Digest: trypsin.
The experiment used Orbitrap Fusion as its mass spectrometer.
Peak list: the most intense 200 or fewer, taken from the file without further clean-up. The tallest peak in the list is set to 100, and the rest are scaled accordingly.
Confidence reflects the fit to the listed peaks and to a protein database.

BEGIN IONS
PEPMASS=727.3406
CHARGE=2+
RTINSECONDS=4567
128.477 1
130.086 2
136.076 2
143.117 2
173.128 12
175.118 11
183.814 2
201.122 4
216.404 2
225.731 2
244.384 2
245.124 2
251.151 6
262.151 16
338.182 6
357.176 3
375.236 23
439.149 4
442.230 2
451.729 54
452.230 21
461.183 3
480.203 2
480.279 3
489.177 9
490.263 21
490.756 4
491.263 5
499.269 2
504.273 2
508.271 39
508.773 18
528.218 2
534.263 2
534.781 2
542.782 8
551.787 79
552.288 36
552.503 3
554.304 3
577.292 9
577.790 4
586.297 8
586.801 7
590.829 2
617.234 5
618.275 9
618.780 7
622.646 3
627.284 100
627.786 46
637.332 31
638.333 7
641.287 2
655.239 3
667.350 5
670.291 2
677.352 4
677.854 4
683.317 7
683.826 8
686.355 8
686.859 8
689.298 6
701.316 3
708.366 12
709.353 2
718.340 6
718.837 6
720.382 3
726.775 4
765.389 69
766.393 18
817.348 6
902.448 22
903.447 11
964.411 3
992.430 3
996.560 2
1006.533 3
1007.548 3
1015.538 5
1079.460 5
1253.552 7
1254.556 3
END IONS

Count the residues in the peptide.
13 residues in total.

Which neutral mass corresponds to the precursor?
That works out to 1452.667 Da: (m/z − 1.00728) × 2.

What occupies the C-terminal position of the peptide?
Residue: arginine (R).

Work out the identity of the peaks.
y1	175.118
y2	262.151
y3	375.236
y4	490.263
y5	637.332
y6	708.366
y7	765.389
y8	902.448
y8 2+	451.729
y9	1015.538
y9 2+	508.271
y10 2+	551.787
y11	1253.552
y11 2+	627.284
y12 2+	683.826
b2	201.122
b4	439.149
b6	689.298
b8	817.348
b9	964.411
y2-NH3	245.124
y9-H2O 2+	499.269
y10-H2O 2+	542.782
y11-H2O 2+	618.275
a2	173.128
parent-H2O 2+	718.340
LH internal	251.151
SLH internal	338.182
C[Trioxidation]SLH internal	489.177
y8 2+ M+1	452.230
y4 M+1	491.263
y9 2+ M+1	508.773
y10 2+ M+1	552.288
y11-H2O 2+ M+1	618.780
y11 2+ M+1	627.786
y5 M+1	638.333
parent-H2O 2+ M+1	718.837
y7 M+1	766.393
y8 M+1	903.447
y11 M+1	1254.556

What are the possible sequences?
SLC[Trioxidation]SLHGAFDLSR
Probability correct: 90%

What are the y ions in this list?
y1, y2, y3, y4, y5, y6, y7, y8, y9, y10, y11 and y12.

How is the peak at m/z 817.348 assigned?
The ion at m/z 817.348 is b8, corresponding to the first 8 residues (SLCSLHGA), charge 1+.

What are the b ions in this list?
b2, b4, b6, b8 and b9.

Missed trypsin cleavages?
It has none.